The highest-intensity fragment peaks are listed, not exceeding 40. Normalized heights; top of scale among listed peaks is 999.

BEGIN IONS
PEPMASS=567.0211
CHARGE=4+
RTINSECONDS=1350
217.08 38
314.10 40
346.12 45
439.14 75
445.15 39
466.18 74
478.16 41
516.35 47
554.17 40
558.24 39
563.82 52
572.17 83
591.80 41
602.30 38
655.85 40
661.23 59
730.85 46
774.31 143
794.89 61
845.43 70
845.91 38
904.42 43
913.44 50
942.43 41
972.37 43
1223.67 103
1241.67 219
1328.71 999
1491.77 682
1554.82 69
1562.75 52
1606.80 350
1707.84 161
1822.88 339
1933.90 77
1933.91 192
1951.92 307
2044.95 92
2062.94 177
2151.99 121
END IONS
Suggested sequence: IAEEDTDYSDRPLDEQKIK, probability 0.99
Mods: none
Elemental formula: C96H153N25O38
Mass error: -11.3 ppm
Cleavages seen: 10 of 18
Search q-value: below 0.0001
Precursor neutral mass: 2264.055 Da
Stretches of unproven order: A2-E3, R11-E15, Q16-K19
Identified fragments: 516.35 [y4], 558.24 [b5], 563.82 [y9(2+)], 655.85 [y11-18(2+)], 774.31 [b7], 794.89 [y13-18(2+)], 845.43 [y14-18(2+)], 845.91 [y14-17(2+)], 1223.67 [y10-18], 1241.67 [y10], 1328.71 [y11], 1491.77 [y12], 1606.80 [y13], 1707.84 [y14], 1822.88 [y15], 1933.91 [y16-18], 1951.92 [y16], 2062.94 [y17-18], 2151.99 [y18]

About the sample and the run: The proteins had been digested by trypsin.